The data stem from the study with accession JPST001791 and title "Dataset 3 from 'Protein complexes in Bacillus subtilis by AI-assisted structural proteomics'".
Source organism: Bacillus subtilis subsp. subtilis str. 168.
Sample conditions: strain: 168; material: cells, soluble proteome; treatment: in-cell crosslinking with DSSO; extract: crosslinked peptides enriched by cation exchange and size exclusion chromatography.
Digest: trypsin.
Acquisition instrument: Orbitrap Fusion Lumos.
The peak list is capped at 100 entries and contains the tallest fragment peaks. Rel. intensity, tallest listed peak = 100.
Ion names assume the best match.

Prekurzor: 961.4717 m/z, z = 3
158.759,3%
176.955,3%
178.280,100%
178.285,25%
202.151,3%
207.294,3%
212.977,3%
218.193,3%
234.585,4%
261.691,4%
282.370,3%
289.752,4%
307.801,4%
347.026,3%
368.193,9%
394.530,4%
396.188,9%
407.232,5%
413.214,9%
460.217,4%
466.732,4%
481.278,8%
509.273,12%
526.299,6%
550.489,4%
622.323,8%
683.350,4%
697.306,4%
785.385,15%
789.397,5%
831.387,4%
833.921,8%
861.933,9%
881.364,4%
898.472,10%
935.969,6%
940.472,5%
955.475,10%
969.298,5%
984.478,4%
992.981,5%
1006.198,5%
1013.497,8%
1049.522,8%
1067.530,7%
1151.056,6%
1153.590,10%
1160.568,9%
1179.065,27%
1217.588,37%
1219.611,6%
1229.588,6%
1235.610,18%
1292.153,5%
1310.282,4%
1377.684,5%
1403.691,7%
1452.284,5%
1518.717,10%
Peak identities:
| m/z | ion |
|---|---|
| 396.188 | b5-NH3 |
| 407.232 | y3 |
| 413.214 | b5 |
| 509.273 | b6-NH3 |
| 526.299 | b6 |
| 622.323 | y5 |
| 785.385 | y6 |
| 861.933 | b18(2+) |
| 898.472 | y7 |
| 955.475 | precursor-H2O(3+) |
| 992.981 | b20(2+) |
| 1013.497 | y8 |
| 1049.522 | b21(2+) |
| 1153.590 | y10-CH4SO |
| 1160.568 | y9 |
| 1179.065 | y21(2+) |
| 1217.588 | y10 |
| 1229.588 | b24-H2O(2+) |
| 1235.610 | y22(2+) |
| 1292.153 | y23(2+) |
| 1377.684 | y25(2+) |
| 1403.691 | y12 |
| 1518.717 | y13 |
Plausible peptides:
#1 GAGNLLGAQQHGFIDSVGFDLYSQM[+15.9949]LK (0.99)
Mods: oxidation on M25
Elemental formula: C128H196N34O40S
Theoretical neutral mass: 2881.4069 Da
Mass error: -4.7 ppm
Intensity explained: 47%
Bond coverage: 13 of 26
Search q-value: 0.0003
Precursor neutral mass: 2881.393 Da
Residues whose order the peaks leave open: G1-A2, G3-N4, G7-I14, S16-V17, S23-Q24, M25-K27